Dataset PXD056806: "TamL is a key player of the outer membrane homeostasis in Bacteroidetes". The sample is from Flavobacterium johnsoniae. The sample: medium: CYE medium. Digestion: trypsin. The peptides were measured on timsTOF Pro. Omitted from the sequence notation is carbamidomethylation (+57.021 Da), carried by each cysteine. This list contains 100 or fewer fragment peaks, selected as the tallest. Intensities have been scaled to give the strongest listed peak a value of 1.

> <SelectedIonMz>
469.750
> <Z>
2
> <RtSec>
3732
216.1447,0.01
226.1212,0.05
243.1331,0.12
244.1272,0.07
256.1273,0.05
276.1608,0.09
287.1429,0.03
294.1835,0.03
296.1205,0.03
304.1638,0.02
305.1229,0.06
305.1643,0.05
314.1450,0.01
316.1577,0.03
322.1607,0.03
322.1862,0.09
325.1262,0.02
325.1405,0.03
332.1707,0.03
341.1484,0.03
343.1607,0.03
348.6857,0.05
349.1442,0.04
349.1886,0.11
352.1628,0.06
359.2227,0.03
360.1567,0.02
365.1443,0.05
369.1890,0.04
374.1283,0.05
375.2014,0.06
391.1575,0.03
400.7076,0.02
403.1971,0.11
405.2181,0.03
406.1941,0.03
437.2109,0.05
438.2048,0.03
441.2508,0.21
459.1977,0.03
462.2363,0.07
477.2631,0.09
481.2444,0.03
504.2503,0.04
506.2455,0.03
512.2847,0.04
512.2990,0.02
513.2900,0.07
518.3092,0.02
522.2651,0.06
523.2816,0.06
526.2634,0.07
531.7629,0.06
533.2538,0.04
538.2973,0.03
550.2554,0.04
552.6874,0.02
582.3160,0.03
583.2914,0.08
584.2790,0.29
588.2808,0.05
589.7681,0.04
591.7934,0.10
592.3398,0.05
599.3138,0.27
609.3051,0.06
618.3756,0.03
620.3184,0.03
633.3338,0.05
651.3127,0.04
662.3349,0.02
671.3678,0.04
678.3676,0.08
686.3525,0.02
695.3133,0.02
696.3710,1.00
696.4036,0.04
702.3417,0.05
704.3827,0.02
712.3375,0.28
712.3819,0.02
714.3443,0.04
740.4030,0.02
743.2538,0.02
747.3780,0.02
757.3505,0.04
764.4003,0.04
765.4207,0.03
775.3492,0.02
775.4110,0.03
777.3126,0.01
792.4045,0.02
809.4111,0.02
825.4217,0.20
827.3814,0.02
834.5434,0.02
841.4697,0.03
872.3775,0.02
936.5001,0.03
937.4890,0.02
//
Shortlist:
  IEPSAFFK - 99%
Mods: none; Chemical formula: C46H67N9O12; Matched intensity: 37%; Observed mass: 937.485 Da; Termini: one end was not made by the enzyme
Peak annotations: 243.13 b2, 256.13 int(PSA), 294.18 y2, 348.69 y6^2, 403.20 int(PSAF), 441.25 y3, 512.28 y4, 599.31 y5, 678.37 y6-18, 696.37 y6, 764.40 a7, 792.40 b7, 825.42 y7